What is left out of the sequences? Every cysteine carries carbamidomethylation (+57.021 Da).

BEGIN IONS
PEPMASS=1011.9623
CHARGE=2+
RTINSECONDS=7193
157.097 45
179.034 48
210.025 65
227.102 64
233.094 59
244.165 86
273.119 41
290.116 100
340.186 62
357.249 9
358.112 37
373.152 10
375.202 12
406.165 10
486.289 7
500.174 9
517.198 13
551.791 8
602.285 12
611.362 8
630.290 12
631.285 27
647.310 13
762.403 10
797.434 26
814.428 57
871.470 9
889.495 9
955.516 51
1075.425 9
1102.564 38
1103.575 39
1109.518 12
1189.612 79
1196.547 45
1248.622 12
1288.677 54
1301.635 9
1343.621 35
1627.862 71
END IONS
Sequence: TMGINYFSDMTFEEIPK - secure
Intensity explained: 32%; Cleavages seen: 9 of 16; Protein: Cystein proteinase inhibitor protein salarin (salarin, Q70SU8); Protein positions: 159-175; Organism: Salmo salar
Identified fragments: [(233.094, "b2"), (244.165, "y2"), (290.116, "b3"), (340.186, "internal-EIP"), (357.249, "y3"), (486.289, "y4"), (762.403, "y6"), (1109.518, "y9"), (1196.547, "y10"), (1343.621, "y11")]

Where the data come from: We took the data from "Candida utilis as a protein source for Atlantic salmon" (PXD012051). organism=Salmo salar. Sample details: material: blood plasma. Protease for the digest: trypsin. Data were collected on Q Exactive.